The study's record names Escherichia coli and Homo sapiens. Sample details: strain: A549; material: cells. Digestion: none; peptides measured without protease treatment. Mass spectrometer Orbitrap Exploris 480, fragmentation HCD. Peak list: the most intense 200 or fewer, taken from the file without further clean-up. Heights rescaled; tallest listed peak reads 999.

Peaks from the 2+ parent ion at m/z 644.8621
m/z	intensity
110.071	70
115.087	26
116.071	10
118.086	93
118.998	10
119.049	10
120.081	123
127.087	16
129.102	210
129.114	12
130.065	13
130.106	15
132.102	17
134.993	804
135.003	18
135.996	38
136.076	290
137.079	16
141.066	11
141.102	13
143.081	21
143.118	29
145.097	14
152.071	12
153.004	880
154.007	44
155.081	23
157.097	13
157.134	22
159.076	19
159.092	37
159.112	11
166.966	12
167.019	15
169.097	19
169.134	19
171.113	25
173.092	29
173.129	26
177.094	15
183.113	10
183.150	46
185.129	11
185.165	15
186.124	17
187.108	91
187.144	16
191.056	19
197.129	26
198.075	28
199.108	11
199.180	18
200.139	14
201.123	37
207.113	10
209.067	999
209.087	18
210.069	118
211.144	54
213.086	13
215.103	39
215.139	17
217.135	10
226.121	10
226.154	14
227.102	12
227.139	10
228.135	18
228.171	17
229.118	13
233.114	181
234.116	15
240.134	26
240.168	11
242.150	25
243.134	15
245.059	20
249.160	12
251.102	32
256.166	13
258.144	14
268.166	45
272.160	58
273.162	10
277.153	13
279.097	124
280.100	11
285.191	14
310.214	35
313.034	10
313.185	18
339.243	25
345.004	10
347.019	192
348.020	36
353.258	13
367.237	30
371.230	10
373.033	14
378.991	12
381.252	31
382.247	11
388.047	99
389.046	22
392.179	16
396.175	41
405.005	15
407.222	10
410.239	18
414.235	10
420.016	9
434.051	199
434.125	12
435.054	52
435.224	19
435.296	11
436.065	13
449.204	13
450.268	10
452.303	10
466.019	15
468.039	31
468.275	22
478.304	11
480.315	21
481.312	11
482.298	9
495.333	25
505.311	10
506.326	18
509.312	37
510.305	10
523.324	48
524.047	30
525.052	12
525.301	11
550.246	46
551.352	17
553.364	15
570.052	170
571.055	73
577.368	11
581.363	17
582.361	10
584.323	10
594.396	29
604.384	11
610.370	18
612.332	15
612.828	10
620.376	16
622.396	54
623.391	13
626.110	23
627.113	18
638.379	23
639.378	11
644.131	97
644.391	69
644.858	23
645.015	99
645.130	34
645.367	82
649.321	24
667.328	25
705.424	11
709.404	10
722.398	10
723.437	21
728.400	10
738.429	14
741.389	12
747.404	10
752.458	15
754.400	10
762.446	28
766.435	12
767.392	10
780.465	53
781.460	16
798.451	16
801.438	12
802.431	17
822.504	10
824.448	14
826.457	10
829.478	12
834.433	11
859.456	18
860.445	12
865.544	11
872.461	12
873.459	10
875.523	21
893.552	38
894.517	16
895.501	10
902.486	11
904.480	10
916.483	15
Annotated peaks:
118.086 y1+
233.114 y2+
396.175 y3+
667.328 y6+
143.081 b2+
256.166 b3+
313.185 b4+
410.239 b5+
523.324 b6+
622.396 b7+
723.437 b8+
780.465 b9+
893.552 b10+
215.103 y2-H2O+
649.321 y6-H2O+
505.311 b6-H2O+
604.384 b7-H2O+
705.424 b8-H2O+
762.446 b9-H2O+
875.523 b10-H2O+
115.087 a2+
228.171 a3+
285.191 a4+
382.247 a5+
594.396 a7+
865.544 a10+
644.858 prec++
136.076 immonium Y
137.079 immonium Y iso1
234.116 y2+ iso1
Top hit: AALGPLVTGLYDV 99%
Modifications: none; Formula: C60H97N13O18; Error: +1.7 ppm; Intensity explained: 14%; Protein match: Uridine 5'-monophosphate synthase (UMPS, P11172); Protein positions: 6-18; Species: Homo sapiens; Measured neutral mass: 1287.710 Da